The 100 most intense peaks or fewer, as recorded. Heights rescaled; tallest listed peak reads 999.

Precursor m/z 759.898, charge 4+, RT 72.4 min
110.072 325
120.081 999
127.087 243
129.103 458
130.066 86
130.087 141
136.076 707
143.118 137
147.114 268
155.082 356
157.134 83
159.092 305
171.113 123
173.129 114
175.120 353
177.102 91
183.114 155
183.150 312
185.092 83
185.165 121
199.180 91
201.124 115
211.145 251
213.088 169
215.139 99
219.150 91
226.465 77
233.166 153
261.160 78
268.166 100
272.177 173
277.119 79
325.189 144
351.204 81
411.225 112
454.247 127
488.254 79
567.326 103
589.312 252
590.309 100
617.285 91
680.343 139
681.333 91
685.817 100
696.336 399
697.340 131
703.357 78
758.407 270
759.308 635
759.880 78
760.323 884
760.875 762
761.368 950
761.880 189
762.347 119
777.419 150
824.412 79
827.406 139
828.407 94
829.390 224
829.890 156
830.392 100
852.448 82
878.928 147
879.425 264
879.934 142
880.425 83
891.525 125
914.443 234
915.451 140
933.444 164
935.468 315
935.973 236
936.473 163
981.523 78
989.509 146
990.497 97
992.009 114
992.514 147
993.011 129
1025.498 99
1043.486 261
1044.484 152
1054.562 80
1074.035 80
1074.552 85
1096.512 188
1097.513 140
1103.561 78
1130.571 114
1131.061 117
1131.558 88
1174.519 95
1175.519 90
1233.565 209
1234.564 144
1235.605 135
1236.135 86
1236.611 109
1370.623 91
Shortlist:
- GPIWIPLNYLIVSSLHHYSQEPGPYR - high, 99%
PTMs: none | Molecular formula: C144H210N36O37 | Share of listed intensity explained: 35% | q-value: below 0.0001
Interpreted peaks:
136.076: imm. Y
155.082: b2
175.120: y1
110.072: imm. H
935.468: y16²⁺
159.092: imm. W
879.425: y15²⁺ isotope
589.312: y5
127.087: a2
935.973: y16²⁺ isotope
829.390: y14²⁺
1233.565: y10
1096.512: y9
933.444: y8
936.473: y16²⁺ 2nd isotope
829.890: y14²⁺ isotope
992.514: y17²⁺ isotope
878.928: y15²⁺
1234.564: y10 isotope
325.189: internal PLN
879.934: y15²⁺ 2nd isotope
1097.513: y9 isotope
993.011: y17²⁺ 2nd isotope
454.247: b4
891.525: b8
1130.571: y19²⁺
992.009: y17²⁺
567.326: b5
268.166: b3
830.392: y14²⁺ 2nd isotope
685.817: y11²⁺
617.285: y10²⁺
1370.623: y11
1054.562: b9
488.254: internal PLNY

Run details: Proteins were proteolysed with trypsin. Dissociation method: HCD.